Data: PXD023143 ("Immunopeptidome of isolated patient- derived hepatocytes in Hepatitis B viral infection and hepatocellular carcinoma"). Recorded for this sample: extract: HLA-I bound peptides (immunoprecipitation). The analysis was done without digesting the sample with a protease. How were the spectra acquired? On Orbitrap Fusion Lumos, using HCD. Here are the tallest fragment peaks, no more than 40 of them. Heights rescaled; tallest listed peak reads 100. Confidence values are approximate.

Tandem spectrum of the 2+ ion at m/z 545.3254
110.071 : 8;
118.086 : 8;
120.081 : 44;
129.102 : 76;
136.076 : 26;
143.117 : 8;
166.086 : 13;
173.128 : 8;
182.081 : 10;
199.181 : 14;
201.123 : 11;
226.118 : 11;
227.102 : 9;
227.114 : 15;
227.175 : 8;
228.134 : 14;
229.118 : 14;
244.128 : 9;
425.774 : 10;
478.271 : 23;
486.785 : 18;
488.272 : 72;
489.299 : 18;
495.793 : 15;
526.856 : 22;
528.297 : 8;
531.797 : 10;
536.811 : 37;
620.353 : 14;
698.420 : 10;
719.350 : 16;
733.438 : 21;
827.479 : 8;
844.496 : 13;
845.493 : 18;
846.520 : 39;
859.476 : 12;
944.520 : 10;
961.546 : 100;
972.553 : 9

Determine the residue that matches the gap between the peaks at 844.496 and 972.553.
The step is 128.057; glutamine (Q) has residue mass 128.059 and matches it.

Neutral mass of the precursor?
1088.636 Da, from (m/z − 1.00728) × 2.

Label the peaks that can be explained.
| m/z | ion |
|---|---|
| 961.546 | y8 |
| 120.081 | imm F |
| 846.520 | y7 |
| 536.811 | p-NH3++ |
| 478.271 | b8-NH3++ |
| 733.438 | y6 |
| 486.785 | b8++ |
| 620.353 | y5 |
| 229.118 | y2-NH3 |
| 228.134 | y2-H2O |
| 199.181 | LL-CO internal |
| 844.496 | b7 |
| 226.118 | b2-H2O |
| 944.520 | y8-NH3 |
| 227.102 | b2-NH3 |
| 244.128 | b2 |
| 972.553 | b8 |
| 227.175 | LL internal |
| 827.479 | b7-NH3 |
| 118.086 | y1 |

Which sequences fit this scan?
KDLLRFAQV
Est. probability: 99%

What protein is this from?
Protein fem-1 homolog B (FEM1B, Q9UK73), residues 383 to 391.

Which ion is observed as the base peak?
m/z 961.546 = y8; the last 8 residues (DLLRFAQV), charge 1+.

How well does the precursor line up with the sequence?
The computed m/z is 545.3244; the error is therefore +1.9 ppm.

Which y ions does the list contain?
y1, y5, y6, y7 and y8.